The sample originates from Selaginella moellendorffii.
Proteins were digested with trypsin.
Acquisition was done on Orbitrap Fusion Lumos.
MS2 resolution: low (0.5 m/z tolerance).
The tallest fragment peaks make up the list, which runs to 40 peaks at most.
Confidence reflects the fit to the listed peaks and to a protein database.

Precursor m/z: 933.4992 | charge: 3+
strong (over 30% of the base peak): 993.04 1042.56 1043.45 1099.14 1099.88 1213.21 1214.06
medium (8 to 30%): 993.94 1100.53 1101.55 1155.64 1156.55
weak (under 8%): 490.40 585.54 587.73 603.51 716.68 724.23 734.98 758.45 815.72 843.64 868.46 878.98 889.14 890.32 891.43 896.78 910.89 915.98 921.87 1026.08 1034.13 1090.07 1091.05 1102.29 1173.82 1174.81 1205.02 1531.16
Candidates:
* FGGIDILVNNAGLLLDPVHHNLEEAK - 45%
Neutral mass: 2797.476 Da
Ion assignments:
mz,ion
490.40,b5
585.54,b6-H2O
587.73,y10++
603.51,b6
716.68,b7
815.72,b8
1173.82,y10
1174.81,y10 M+1